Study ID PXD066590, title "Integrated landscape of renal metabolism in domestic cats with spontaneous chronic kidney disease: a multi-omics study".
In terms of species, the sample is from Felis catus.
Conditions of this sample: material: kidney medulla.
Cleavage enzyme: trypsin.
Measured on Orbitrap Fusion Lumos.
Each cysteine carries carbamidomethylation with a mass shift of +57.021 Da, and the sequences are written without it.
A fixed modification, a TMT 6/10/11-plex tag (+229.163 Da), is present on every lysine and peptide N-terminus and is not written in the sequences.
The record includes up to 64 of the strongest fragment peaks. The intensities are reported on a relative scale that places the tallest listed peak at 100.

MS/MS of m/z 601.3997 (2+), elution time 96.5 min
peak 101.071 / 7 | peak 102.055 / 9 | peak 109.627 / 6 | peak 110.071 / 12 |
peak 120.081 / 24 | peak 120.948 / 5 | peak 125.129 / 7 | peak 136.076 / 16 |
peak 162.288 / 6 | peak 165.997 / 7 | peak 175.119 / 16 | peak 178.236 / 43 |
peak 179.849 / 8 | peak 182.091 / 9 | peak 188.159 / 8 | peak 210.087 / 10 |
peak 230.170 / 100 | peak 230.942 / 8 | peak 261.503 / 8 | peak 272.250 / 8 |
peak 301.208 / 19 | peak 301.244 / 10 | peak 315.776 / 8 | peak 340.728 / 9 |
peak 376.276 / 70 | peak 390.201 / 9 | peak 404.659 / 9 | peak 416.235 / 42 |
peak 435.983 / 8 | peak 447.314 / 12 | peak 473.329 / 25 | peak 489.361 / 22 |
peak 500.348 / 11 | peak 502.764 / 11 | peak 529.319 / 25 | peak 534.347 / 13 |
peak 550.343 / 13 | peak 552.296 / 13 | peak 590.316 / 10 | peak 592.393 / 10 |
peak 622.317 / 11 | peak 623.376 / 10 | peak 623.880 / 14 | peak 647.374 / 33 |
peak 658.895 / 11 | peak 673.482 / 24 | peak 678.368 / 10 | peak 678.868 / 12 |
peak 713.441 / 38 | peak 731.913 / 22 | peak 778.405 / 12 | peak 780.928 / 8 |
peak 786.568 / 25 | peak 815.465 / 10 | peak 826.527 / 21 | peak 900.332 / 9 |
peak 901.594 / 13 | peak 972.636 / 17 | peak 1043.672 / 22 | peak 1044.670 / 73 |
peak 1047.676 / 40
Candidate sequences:
* ADIALLK: favoured
* ADIALIK: outside chance
Neutral mass: 1200.785 Da
Matched peaks (top candidate): cleaved tag at 230.170, b1 at 301.208, y1 at 376.276, b2 at 416.235, y2 at 489.361, b3 at 529.319, prec-18^2 at 592.393, y4 at 673.482, b5 at 713.441, y5 at 786.568, b6 at 826.527, y6 at 901.594